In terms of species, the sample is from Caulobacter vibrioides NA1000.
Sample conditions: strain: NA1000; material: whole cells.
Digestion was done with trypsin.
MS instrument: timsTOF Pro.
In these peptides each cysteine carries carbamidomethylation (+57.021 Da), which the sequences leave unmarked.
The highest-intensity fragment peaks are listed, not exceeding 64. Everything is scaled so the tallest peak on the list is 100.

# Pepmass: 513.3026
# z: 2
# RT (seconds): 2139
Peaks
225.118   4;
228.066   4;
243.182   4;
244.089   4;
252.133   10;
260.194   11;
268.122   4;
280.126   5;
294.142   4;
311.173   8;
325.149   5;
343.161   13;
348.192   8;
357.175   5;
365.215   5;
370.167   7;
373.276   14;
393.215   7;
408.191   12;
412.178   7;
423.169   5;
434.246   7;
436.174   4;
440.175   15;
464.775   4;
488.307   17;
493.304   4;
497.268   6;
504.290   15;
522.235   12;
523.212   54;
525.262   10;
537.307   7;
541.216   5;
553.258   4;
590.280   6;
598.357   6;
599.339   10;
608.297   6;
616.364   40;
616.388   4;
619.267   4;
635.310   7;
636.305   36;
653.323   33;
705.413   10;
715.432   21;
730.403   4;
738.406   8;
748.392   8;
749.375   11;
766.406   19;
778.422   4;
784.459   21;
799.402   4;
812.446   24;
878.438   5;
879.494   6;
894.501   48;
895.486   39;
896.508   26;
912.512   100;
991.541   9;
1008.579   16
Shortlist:
* IQS[-18.0106]VQDLLK, probability 90%
Chemical formula: C46H80N12O14 | Calculated mass: 1024.5917 Da | Mass error: -1.0 ppm | Share of listed intensity explained: 56% | Backbone bonds with an ion: 8 of 8 | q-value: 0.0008 | Species: Caulobacter vibrioides | Measured neutral mass: 1024.591 Da | Stretches of unproven order: none
Peak assignments:
260.19,y2+
373.28,y3+
488.31,y4+
616.36,y5+
715.43,y6+
784.46,y7+
912.51,y8+
311.17,b3+
653.32,b6+
766.41,b7+
879.49,b8+
598.36,y5-H2O+
599.34,y5-NH3+
894.50,y8-H2O+
895.49,y8-NH3+
294.14,b3-NH3+
393.22,b4-NH3+
635.31,b6-H2O+
748.39,b7-H2O+
749.38,b7-NH3+
738.41,a7+
504.29,prec-H2O++
343.16,int VQD
357.18,int QDL
412.18,int S[-18.0106]VQD